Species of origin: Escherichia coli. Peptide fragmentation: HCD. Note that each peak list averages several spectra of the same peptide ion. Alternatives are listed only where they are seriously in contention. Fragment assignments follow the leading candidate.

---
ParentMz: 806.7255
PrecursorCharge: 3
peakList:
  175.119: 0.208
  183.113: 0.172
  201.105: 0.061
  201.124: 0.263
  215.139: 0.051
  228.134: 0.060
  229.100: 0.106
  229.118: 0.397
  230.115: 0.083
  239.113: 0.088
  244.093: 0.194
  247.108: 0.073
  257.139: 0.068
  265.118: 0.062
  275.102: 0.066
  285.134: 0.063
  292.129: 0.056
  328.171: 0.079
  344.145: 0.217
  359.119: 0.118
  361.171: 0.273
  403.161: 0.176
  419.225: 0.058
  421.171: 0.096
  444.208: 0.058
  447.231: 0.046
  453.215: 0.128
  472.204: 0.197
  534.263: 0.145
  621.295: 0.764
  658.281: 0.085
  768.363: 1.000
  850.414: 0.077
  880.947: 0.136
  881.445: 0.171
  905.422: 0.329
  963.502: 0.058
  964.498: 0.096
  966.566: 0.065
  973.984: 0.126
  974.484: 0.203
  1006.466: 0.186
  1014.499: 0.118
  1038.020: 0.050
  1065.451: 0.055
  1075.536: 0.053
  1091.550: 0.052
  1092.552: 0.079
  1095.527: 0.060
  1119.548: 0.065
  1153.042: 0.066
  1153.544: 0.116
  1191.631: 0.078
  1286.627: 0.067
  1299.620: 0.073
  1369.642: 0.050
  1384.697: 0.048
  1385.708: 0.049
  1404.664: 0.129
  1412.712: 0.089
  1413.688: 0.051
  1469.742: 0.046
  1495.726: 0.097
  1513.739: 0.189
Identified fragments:
175.119,y1
447.231,y4
534.263,y5
621.295,y6
768.363,y7
905.422,y8
453.215,y8 2+
1006.466,y9
1119.548,y10
1404.664,y13
880.947,y16 2+
973.984,y17 2+
1038.020,y18 2+
1095.527,y19 2+
1153.042,y20 2+
229.118,b2
344.145,b3
472.204,b4
658.281,b5
1014.499,b8
1299.620,b11
1513.739,b13
444.208,y8-H2O 2+
1495.726,b13-H2O
201.124,a2
215.139,int LT
239.113,int TH
244.093,int DQ
257.139,int HF-CO
285.134,int HF
359.119,int DDQ
881.445,y16 2+ isotope
974.484,y17 2+ isotope
1153.544,y20 2+ isotope
Candidates, best first:
- LDDQWTVRPGMLTHFSSNGTR | 0.99
Chemical formula: C104H160N32O33S; Monoisotopic mass: 2417.1546 Da; Share of listed intensity explained: 72%; Species: Escherichia coli